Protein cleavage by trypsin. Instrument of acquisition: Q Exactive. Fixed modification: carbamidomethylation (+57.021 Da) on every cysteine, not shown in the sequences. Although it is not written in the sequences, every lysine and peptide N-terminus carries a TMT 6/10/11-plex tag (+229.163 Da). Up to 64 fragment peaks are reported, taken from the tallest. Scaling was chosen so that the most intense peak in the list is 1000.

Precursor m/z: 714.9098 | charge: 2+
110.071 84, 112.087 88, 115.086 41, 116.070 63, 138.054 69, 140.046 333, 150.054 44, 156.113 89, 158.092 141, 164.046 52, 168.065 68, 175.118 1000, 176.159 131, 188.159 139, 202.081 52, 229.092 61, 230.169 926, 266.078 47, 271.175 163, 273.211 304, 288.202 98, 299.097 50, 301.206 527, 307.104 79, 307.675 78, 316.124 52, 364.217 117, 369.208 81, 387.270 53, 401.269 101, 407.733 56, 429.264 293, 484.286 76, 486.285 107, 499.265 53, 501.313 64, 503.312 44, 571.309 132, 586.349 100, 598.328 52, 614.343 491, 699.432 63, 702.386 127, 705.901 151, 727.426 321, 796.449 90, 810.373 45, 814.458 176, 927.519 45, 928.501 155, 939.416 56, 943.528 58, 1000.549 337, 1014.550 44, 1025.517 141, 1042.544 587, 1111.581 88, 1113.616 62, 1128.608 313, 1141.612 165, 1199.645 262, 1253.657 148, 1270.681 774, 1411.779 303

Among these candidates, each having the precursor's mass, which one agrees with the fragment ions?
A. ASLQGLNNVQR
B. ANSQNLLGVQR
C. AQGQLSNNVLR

AQGQLSNNVLR, listed as C. Counting the matched b and y ions gives 4 for A, 5 for B and 17 for C.

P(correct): 99%
Fragment assignments: {"imm. R-NH3": 112.087, "y1-NH3+": 158.092, "y1+": 175.118, "int. SN": 202.081, "int. NN": 229.092, "intact tag": 230.169, "y2-NH3+": 271.175, "a1+": 273.211, "y2+": 288.202, "b1+": 301.206, "int. SNN": 316.124, "y3+": 387.270, "a2+": 401.269, "b2+": 429.264, "y4-NH3+": 484.286, "b3+": 486.285, "y4+": 501.313, "a4+": 586.349, "y5-NH3+": 598.328, "b4+": 614.343, "a5+": 699.432, "y6+": 702.386, "prec-H2O++": 705.901, "b5+": 727.426, "b6-H2O+": 796.449, "b6+": 814.458, "b7+": 928.501, "y8+": 943.528, "y9+": 1000.549, "a8+": 1014.550, "b8-NH3+": 1025.517, "b8+": 1042.544, "y10-NH3+": 1111.581, "a9+": 1113.616, "y10+": 1128.608, "b9+": 1141.612}